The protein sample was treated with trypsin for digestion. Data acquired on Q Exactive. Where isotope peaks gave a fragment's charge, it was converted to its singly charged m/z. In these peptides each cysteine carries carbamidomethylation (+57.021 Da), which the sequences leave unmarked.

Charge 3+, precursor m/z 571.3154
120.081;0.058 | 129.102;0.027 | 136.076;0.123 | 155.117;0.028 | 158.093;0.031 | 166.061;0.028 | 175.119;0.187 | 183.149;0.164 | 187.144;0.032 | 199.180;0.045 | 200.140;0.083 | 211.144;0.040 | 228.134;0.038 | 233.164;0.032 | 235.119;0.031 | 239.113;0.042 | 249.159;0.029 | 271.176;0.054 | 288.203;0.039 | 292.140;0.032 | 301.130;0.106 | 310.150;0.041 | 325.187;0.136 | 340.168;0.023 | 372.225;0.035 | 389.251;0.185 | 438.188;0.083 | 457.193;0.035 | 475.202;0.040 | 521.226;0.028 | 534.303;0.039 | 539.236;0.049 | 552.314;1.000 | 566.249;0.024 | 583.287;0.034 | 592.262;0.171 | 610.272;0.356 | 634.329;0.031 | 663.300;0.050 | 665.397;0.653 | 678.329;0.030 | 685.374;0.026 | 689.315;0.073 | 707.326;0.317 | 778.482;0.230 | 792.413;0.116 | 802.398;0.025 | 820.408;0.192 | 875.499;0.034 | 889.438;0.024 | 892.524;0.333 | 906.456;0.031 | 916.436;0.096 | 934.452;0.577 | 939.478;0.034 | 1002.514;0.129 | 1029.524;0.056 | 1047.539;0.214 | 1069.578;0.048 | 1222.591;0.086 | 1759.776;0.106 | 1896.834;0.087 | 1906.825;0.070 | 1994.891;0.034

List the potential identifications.
* YHHTAPINLLYTLR - 98%

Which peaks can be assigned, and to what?
immonium Y 136.076
y1-NH3 158.093
y1 175.119
internal-PI-CO 183.149
internal-IN-CO 200.140
internal-PI 211.144
internal-IN 228.134
internal-HT 239.113
y2-NH3 271.176
y2 288.203
internal-HTA-H2O 292.140
b2 301.130
internal-HTA 310.150
internal-PIN 325.187
y3-NH3 372.225
y3 389.251
b3 438.188
b4-H2O 521.226
y4-H2O 534.303
b4 539.236
y4 552.314
b5-H2O 592.262
b5 610.272
y5 665.397
b6-H2O 689.315
b6 707.326
y6 778.482
a7 792.413
b7-H2O 802.398
b7 820.408
y7-NH3 875.499
y7 892.524
a8 906.456
b8-H2O 916.436
b8 934.452
b9-H2O 1029.524
b9 1047.539

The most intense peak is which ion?
m/z: 552.314 | Ion: y4 | Description: the last 4 residues (YTLR), charge 1+

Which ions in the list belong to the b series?
b2, b3, b4, b5, b6, b7, b8 and b9.

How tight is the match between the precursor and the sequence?
The theoretical value, m/z 571.3141, yields a relative error of +2.2 ppm.